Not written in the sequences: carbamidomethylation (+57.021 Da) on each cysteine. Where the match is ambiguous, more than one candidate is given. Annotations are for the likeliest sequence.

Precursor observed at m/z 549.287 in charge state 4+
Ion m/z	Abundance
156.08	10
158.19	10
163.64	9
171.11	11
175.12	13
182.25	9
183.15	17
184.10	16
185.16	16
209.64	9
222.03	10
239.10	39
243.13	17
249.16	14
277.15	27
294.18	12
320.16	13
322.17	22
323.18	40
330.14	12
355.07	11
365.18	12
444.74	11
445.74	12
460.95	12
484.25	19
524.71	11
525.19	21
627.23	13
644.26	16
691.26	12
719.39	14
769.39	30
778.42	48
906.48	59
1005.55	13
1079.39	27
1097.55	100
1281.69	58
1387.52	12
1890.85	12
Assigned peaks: 320.16 [GVY internal], 444.74 [y8-H2O++], 627.23 [b6-NH3], 644.26 [b6], 719.39 [y13++], 778.42 [y7], 906.48 [y8], 1005.55 [y9], 1281.69 [y11]
Proposed peptide: DKDGNNLGVYLVQSYRPAGK
Confidence: probable, 90%
Backbone bonds with an ion: 6 of 19; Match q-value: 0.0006; Organism: Flavobacterium johnsoniae; Observed mass: 2193.119 Da; Stretches of unproven order: D1-N6, G8-V9, Y10-L11, S14-K20

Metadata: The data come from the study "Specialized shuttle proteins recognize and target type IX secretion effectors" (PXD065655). The specimen is from Flavobacterium johnsoniae. Recorded for this sample: strain: CJ1827 (streptomycin-resistant derivative of ATCC 17061); material: cell lysate; medium: Casitone Yeast Extract (CYE); extract: anti-GFP co-immunoprecipitation after DSSO cross-linking. Proteins were cut into peptides with trypsin. Mass spectrometer used: Q Exactive Plus. Charge deconvolution was applied to those fragments whose charge was readable.